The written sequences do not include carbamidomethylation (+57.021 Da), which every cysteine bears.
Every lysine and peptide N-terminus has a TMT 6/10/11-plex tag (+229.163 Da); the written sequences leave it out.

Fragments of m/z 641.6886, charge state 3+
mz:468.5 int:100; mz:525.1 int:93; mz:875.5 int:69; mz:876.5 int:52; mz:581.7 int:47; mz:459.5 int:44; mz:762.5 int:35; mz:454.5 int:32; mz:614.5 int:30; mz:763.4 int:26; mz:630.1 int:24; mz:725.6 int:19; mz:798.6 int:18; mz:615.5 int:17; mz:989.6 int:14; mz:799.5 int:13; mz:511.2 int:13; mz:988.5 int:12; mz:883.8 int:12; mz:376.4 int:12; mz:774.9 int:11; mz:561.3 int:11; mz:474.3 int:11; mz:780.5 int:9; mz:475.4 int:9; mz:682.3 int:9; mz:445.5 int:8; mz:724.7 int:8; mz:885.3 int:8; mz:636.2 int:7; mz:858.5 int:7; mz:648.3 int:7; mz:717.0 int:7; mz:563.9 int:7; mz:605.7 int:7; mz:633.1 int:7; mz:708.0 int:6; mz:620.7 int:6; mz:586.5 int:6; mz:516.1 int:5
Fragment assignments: 468.5 [b7++], 525.1 [b8++], 875.5 [y8], 581.7 [b9++], 762.5 [y7], 614.5 [b4], 725.6 [b12++], 798.6 [b6], 988.5 [y9], 561.3 [y5], 474.3 [y4], 780.5 [b6-H2O], 682.3 [b11++], 858.5 [y8-NH3], 648.3 [y6], 586.5 [a4]
Candidate: LTGIPSHILNSSPSDR
Assignment confidence: 99%
Chemical formula: C80[13C]4H140N23[15N]O27; Monoisotopic mass: 1922.0424 Da; Mass error: +0.8 ppm; Matched intensity: 57%; Bond coverage: 8 of 15; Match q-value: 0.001; Protein match: Death domain-containing protein CRADD (CRADD, P78560); Taxon: Homo sapiens; Observed mass: 1922.044 Da

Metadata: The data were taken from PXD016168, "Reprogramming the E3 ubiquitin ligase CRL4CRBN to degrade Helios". The sample under study is from Homo sapiens. The sample: run type: fraction series; strain: Jurkat; material: cells; health: T-cell acute lymphoblastic leukemia cell line; time: 4 hours; tmt channels: vehicle (DMSO) x3, ALV1 1 µM, ALV2 1 µM; fraction: 10. Proteins were cut into peptides with trypsin. Spectra from Orbitrap Fusion Lumos, fragmentation method CID. Fragment masses are of low resolution, good to about 0.5 m/z.